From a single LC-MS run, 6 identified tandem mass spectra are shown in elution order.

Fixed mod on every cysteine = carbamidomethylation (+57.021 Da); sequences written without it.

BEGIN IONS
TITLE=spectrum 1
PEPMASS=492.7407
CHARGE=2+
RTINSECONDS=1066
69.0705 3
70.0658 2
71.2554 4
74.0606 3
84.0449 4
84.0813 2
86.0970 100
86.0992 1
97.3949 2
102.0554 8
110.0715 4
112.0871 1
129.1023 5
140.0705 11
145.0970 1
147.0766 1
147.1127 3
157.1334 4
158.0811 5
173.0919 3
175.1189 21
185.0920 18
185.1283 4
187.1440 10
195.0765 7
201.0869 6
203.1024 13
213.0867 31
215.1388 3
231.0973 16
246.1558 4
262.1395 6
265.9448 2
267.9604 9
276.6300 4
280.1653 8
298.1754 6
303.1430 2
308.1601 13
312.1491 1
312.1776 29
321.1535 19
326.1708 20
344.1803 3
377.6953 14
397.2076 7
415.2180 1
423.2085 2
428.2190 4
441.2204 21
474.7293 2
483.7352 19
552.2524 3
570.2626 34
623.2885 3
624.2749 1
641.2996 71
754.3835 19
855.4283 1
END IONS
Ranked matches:
1. ETIAEEHR [secure]
Explained peaks:
74.0606	immonium T
84.0449	immonium E-H2O
86.0970	immonium L/I
102.0554	a_1+
110.0715	immonium H
112.0871	immonium R-NH3
157.1334	int IA-CO
173.0919	int AE-CO
175.1189	y_1+
185.1283	int IA
187.1440	int TI-CO
201.0869	int AE
203.1024	a_2+
213.0867	b_2-H2O+
215.1388	int TI
231.0973	b_2+
276.6300	y_4-H2O++
312.1491	y_5-H2O++
312.1776	y_2+
321.1535	y_5++
326.1708	b_3-H2O+
344.1803	b_3+
377.6953	y_6++
397.2076	b_4-H2O+
415.2180	b_4+
423.2085	y_3-H2O+
428.2190	y_7++
441.2204	y_3+
483.7352	p-H2O++
552.2524	y_4-H2O+
570.2626	y_4+
623.2885	y_5-H2O+
624.2749	y_5-NH3+
641.2996	y_5+
754.3835	y_6+
855.4283	y_7+

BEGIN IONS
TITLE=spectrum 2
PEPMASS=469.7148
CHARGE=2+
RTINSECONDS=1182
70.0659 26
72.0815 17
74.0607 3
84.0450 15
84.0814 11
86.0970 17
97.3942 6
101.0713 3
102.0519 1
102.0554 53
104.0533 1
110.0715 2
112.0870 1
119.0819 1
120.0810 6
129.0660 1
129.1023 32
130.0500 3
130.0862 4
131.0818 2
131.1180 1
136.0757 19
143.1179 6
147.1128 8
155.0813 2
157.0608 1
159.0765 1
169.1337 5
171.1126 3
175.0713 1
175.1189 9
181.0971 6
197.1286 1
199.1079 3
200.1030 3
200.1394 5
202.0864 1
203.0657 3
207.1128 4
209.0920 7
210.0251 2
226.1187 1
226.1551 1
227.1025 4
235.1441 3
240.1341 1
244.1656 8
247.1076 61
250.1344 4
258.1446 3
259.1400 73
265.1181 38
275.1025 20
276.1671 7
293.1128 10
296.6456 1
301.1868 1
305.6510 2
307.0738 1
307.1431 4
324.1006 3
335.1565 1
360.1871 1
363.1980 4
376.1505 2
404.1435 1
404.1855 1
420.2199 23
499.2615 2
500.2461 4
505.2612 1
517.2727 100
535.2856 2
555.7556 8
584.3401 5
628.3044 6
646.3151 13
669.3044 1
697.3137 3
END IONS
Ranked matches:
1. EYEPGSTR [secure]
Explained peaks:
70.0659	immonium P
74.0607	immonium T
84.0450	immonium E-H2O
102.0554	a_1+
112.0870	immonium R-NH3
136.0757	immonium Y
155.0813	int PG
175.1189	y_1+
199.1079	int EP-CO
209.0920	int EP-H2O
227.1025	int EP
250.1344	y_5-H2O++
259.1400	y_5++
265.1181	a_2+
275.1025	b_2-H2O+
276.1671	y_2+
293.1128	b_2+
363.1980	y_3+
404.1435	b_3-H2O+
420.2199	y_4+
499.2615	y_5-H2O+
500.2461	y_5-NH3+
517.2727	y_5+
628.3044	y_6-H2O+
646.3151	y_6+

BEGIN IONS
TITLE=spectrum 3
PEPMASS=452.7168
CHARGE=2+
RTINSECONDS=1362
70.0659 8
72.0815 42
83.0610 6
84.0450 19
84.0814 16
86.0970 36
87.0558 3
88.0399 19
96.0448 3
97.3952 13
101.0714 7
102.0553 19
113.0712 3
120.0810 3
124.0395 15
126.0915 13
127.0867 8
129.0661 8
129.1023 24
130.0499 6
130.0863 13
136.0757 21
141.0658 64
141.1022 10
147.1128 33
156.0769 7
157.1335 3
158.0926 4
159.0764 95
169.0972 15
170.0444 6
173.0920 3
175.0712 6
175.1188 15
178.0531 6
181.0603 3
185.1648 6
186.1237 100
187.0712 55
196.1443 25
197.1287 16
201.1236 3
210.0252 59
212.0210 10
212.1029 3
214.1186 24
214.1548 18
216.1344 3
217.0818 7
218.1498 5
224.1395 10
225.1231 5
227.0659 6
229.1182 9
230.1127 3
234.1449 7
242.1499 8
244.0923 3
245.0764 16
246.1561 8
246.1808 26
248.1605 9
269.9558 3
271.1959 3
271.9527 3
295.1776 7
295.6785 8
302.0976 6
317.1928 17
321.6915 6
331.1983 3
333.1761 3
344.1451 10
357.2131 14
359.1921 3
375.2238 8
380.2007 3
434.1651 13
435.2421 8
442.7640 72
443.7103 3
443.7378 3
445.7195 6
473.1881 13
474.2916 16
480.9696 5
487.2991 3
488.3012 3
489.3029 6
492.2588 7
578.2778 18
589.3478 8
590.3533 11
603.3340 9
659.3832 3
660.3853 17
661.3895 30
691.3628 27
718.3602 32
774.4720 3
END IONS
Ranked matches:
1. GEDEVEVK [secure]
Explained peaks:
72.0815	immonium V
84.0450	immonium E-H2O
84.0814	immonium K-NH3
88.0399	immonium D
102.0553	immonium E
129.1023	y_1-H2O+
130.0863	y_1-NH3+
147.1128	y_1+
159.0764	a_2+
187.0712	b_2+
246.1808	y_2+
302.0976	b_3+
344.1451	int DEV
357.2131	y_3-H2O+
375.2238	y_3+
443.7103	p-H2O++
473.1881	int EDEV
474.2916	y_4+
603.3340	y_5+
718.3602	y_6+

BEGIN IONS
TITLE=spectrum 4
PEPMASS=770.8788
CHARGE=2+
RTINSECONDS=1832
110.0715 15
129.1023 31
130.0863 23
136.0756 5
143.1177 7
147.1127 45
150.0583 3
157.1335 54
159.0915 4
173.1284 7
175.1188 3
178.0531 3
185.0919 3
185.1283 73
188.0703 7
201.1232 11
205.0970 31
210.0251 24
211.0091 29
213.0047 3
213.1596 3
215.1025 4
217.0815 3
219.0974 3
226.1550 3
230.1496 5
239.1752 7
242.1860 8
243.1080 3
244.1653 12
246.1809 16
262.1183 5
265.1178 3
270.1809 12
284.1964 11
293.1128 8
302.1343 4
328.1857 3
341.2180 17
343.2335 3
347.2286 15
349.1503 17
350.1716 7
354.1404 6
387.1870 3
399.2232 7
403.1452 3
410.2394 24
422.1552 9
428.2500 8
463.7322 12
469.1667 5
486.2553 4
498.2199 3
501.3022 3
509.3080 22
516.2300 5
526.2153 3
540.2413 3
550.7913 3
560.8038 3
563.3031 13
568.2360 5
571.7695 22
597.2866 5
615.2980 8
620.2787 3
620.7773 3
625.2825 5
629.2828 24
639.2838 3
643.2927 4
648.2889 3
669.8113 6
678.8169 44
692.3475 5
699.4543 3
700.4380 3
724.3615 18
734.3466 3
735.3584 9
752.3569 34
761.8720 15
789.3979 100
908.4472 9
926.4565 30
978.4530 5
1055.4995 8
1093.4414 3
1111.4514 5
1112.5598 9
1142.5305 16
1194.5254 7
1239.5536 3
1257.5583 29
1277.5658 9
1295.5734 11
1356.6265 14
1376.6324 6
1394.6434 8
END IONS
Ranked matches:
1. ALVDSEHPESETVK [secure]
Explained peaks:
110.0715	immonium H
129.1023	y_1-H2O+
130.0863	y_1-NH3+
147.1127	y_1+
157.1335	a_2+
173.1284	int TV-CO
185.1283	b_2+
201.1232	int TV
213.1596	int LV
215.1025	int VD
217.0815	int SE
246.1809	y_2+
284.1964	b_3+
302.1343	int VDS
328.1857	int LVD
347.2286	y_3+
354.1404	int SEH
399.2232	b_4+
463.7322	y_8++
469.1667	int DSEH
486.2553	b_5+
563.3031	y_5+
571.7695	y_10++
597.2866	b_6-H2O+
615.2980	b_6+
620.2787	y_11-H2O++
620.7773	y_11-H2O++ isotope
629.2828	y_11++
639.2838	b_12-H2O++
643.2927	int PESETV
648.2889	b_12++
669.8113	y_12-H2O++
678.8169	y_12++
692.3475	y_6+
724.3615	a_7+
734.3466	b_7-H2O+
735.3584	y_13++
752.3569	b_7+
761.8720	p-H2O++
789.3979	y_7+
908.4472	y_8-H2O+
926.4565	y_8+
978.4530	b_9+
1055.4995	y_9+
1142.5305	y_10+
1194.5254	b_11+
1239.5536	y_11-H2O+
1257.5583	y_11+
1277.5658	b_12-H2O+
1295.5734	b_12+
1356.6265	y_12+
1376.6324	b_13-H2O+
1394.6434	b_13+

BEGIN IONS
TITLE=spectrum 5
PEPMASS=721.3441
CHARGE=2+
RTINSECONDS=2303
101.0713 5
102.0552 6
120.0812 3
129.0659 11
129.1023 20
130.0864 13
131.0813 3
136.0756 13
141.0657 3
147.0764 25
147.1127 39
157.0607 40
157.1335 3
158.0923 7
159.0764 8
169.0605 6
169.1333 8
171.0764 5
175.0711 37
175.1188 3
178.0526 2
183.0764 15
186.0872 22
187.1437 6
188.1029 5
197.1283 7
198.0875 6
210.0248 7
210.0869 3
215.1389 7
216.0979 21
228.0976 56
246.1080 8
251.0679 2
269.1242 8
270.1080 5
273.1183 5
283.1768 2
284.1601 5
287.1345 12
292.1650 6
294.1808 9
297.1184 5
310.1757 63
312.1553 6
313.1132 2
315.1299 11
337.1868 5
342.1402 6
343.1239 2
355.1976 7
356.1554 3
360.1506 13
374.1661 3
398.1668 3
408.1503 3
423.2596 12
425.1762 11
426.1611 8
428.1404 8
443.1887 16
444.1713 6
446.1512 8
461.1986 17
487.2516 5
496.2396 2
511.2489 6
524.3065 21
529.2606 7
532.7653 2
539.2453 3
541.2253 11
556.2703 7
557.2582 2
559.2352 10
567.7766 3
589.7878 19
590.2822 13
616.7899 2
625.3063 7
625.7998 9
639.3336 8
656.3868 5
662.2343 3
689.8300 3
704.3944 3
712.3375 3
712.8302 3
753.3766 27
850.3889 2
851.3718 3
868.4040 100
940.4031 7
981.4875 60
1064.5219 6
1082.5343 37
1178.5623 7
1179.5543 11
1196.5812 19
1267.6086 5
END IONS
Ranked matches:
1. SSANTIDNDTIYK [secure]
Explained peaks:
129.1023	y_1-H2O+
130.0864	y_1-NH3+
131.0813	int SA-CO
136.0756	immonium Y
141.0657	int SA-H2O
147.0764	a_2+
147.1127	y_1+
157.0607	b_2-H2O+
158.0923	int AN-CO
159.0764	int SA
175.0711	b_2+
186.0872	int AN
187.1437	int TI-CO
188.1029	int NT-CO
197.1283	int TI-H2O
198.0875	int NT-H2O
215.1389	int TI
216.0979	int NT
228.0976	b_3-H2O+
246.1080	b_3+
269.1242	int ANT-H2O
273.1183	int SAN
287.1345	int ANT
292.1650	y_2-H2O+
310.1757	y_2+
342.1402	b_4-H2O+
343.1239	b_4-NH3+
360.1506	b_4+
374.1661	int SANT
423.2596	y_3+
443.1887	b_5-H2O+
444.1713	b_5-NH3+
446.1512	int DNDT
461.1986	b_5+
524.3065	y_4+
532.7653	y_9-H2O++
556.2703	b_6-H2O+
557.2582	b_6-NH3+
589.7878	y_10-H2O++
590.2822	y_10-NH3++
625.3063	y_11-H2O++
625.7998	y_11-NH3++
639.3336	y_5+
712.3375	p-H2O++
712.8302	p-NH3++
753.3766	y_6+
850.3889	y_7-H2O+
851.3718	y_7-NH3+
868.4040	y_7+
981.4875	y_8+
1064.5219	y_9-H2O+
1082.5343	y_9+
1178.5623	y_10-H2O+
1179.5543	y_10-NH3+
1196.5812	y_10+
1267.6086	y_11+

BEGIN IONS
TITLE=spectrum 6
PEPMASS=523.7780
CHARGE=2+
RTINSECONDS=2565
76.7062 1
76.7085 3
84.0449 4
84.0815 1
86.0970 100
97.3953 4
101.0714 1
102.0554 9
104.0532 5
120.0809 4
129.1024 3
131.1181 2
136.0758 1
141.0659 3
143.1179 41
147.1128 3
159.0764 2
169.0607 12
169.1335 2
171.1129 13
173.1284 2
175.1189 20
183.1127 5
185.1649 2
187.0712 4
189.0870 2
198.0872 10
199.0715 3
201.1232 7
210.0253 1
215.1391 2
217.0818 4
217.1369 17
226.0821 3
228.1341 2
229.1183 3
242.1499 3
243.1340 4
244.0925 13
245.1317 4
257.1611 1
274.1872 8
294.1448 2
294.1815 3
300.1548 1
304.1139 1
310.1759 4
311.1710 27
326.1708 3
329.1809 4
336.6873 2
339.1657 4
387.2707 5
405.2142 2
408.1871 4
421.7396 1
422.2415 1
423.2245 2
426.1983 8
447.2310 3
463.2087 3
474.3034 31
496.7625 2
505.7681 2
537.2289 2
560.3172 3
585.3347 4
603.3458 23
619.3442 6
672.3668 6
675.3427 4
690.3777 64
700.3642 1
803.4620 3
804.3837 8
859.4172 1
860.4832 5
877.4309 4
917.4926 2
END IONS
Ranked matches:
1. EGGLSESLVR [secure]
Explained peaks:
84.0449	immonium E-H2O
86.0970	immonium L/I
102.0554	a_1+
143.1179	int GL-CO
159.0764	a_2+
169.0607	b_2-H2O+
171.1129	int GL
173.1284	int LS-CO
175.1189	y_1+
183.1127	int LS-H2O
187.0712	b_2+
189.0870	int SE-CO
199.0715	int SE-H2O
201.1232	int LS
217.0818	int SE
226.0821	b_3-H2O+
228.1341	int GGL
244.0925	b_3+
257.1611	y_2-NH3+
274.1872	y_2+
304.1139	int SES
336.6873	y_6-H2O++
339.1657	b_4-H2O+
387.2707	y_3+
421.7396	y_8-H2O++
426.1983	b_5-H2O+
474.3034	y_4+
585.3347	y_5-H2O+
603.3458	y_5+
672.3668	y_6-H2O+
690.3777	y_6+
803.4620	y_7+
860.4832	y_8+

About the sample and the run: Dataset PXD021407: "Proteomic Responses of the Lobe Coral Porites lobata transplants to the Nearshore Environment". Source organism: Porites lobata. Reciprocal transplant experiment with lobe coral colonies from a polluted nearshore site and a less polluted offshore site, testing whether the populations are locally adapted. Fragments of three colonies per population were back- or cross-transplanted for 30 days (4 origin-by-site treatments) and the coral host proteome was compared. Coral host S9 fraction in 6 M urea, centrifuged to remove zooxanthellae; reduced, alkylated, trypsin-digested; nanoLC C18 (5-35% acetonitrile, 90 min) on Q Exactive, top-20 DDA, triplicate injections, QC every 5th injection. Sample details: material: coral fragment; extract: host S9 post-mitochondrial protein fraction, tryptic digest. Proteolysis: trypsin. Tandem mass spectra were obtained on Q Exactive by means of HCD fragmentation.